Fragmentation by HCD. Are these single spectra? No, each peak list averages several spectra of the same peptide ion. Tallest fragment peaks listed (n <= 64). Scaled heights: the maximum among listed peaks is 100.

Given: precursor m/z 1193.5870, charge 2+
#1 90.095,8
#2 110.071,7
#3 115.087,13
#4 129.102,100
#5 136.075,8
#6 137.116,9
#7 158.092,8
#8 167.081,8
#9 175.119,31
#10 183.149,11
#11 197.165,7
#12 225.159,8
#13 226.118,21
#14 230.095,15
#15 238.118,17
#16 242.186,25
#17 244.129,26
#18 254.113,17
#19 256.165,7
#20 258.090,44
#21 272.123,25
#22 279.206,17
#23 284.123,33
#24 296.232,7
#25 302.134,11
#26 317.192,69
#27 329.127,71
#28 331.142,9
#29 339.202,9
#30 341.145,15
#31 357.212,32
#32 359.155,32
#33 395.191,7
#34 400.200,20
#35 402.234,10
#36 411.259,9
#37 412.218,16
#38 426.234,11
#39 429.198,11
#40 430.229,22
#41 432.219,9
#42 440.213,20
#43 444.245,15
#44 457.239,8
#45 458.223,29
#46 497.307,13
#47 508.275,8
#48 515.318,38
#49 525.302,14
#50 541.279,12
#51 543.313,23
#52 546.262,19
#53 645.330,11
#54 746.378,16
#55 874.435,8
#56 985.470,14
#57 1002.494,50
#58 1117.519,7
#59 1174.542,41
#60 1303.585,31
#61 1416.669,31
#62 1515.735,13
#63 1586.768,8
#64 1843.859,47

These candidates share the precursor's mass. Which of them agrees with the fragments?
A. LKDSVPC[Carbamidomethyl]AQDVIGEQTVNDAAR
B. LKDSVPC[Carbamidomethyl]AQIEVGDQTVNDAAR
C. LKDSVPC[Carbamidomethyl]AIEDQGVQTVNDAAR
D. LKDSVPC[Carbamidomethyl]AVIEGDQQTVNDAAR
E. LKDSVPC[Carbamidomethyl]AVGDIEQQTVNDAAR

Option D.

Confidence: 99%
Explained peaks: 329.127 = internal-PC[Carbamidomethyl]A, 317.192 = y3, 1002.494 = y9, 1843.859 = y17, 258.090 = internal-PC[Carbamidomethyl], 1174.542 = y11, 515.318 = a5, 284.123 = internal-DSV-H2O, 357.212 = b3, 175.119 = y1, 1303.585 = y12, 1416.669 = y13, 244.129 = internal-KD, 242.186 = b2, 543.313 = b5, 430.229 = internal-KDSV, 546.262 = y5, 746.378 = y7, 444.245 = b4, 230.095 = internal-PC[Carbamidomethyl]-CO, 525.302 = b5-H2O, 985.470 = y9-NH3, 1515.735 = y14, 541.279 = internal-PC[Carbamidomethyl]AVI, 302.134 = internal-DSV, 426.234 = b4-H2O, 645.330 = y6, 331.142 = internal-C[Carbamidomethyl]AV, 339.202 = b3-H2O, 432.219 = y4, 874.435 = y8, 457.239 = internal-QQTV, 158.092 = y1-NH3, 1586.768 = y15, 225.159 = b2-NH3, 1117.519 = y10